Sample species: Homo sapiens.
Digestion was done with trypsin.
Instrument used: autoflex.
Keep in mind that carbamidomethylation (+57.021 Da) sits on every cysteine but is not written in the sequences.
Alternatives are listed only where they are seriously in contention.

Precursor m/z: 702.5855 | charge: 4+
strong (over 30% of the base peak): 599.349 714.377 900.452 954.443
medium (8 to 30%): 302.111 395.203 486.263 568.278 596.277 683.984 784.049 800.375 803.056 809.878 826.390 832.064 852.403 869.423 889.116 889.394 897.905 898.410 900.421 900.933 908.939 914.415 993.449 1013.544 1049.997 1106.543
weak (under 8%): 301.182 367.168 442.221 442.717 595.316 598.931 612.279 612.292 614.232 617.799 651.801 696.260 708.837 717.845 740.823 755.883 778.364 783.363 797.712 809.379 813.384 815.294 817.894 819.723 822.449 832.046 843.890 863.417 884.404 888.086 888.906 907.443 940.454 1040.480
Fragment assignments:
301.18  y3 +GPK
486.26  y5 +NA
599.35  y6 +I
714.38  y7 +D
900.45  y8 +W
1013.54  y9 +L
755.88  y13 2+
813.38  y14 2+ +D
914.42  y16 2+ +SD
993.45  y18 2+ +SA
1050.00  y19 2+ +L
1106.54  y20 2+ +L
869.42  y24 3+
907.44  y25 3+ +N
596.28  b6
822.45  b8 +LL
717.85  b14 2+
817.89  b16 2+ +TV
897.91  b17 2+ +C
598.93  b17 3+
954.44  b18 2+ +L
442.22  y8-NH3 2+
708.84  b14-H2O 2+
809.38  b16-NH3 2+
888.91  b17-H2O 2+
889.39  b17-NH3 2+
568.28  a6
302.11  internal WD
395.20  internal LSGH
809.88  b16-NH3 2+ iso1
898.41  b17 2+ iso1
Best hit: SNLSGHLLSASDDHTVCLWDINAGPK, secure
Elemental formula: C120H187N35O41S
Monoisotopic mass: 2806.3344 Da
Mass error: -7.7 ppm
Intensity explained: 66%
Bond coverage: 16 of 25
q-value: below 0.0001
Protein match: Histone-binding protein RBBP7 (RBBP7, Q16576)
Position in protein: 186-211
Taxon: Homo sapiens
Measured neutral mass: 2806.313 Da
Peptide ends: one end was not made by the enzyme
Order taken from the database: L3-H6, S9-A10, S11-D12, T15-V16, N22-A23, G24-K26